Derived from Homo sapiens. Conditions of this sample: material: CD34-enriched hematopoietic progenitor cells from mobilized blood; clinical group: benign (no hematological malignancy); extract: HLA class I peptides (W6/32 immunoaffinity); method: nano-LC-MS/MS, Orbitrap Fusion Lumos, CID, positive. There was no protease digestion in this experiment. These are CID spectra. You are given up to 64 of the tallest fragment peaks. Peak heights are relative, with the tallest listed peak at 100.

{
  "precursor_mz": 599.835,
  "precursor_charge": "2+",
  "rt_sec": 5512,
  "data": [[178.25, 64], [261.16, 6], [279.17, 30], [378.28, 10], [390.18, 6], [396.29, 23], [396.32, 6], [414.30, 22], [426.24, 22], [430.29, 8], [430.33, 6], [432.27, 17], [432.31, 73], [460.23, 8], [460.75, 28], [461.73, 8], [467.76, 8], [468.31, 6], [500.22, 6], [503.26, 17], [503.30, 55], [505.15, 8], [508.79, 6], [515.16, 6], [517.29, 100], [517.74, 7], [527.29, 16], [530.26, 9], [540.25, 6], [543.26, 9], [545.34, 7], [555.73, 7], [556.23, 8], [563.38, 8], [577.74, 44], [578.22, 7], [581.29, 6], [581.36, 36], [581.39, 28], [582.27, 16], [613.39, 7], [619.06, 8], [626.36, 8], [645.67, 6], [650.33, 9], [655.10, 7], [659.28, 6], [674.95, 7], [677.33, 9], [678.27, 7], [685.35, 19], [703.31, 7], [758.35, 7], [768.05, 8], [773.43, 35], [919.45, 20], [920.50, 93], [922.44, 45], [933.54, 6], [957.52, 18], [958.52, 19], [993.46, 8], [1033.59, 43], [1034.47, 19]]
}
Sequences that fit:
1. IQERVFFLF - 0.99
Modified residues: none | Molecular formula: C60H87N13O13 | Intensity explained: 36% | Cleavages seen: 6 of 8 | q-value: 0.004 | Source protein: Phosphatidylinositol 3,4,5-trisphosphate-dependent Rac exchanger 2 protein (PREX2, Q70Z35) | Position in protein: 260-268 | Order taken from the database: I1-Q2, E3-R4
Interpreted peaks: 261.16 y2-H2O, 279.17 y2, 426.24 y3, 460.75 b7++, 508.79 b8-NH3++, 517.29 b8++, 527.29 b4, 626.36 b5, 773.43 b6, 920.50 b7, 957.52 y7, 958.52 y7 iso1, 1033.59 b8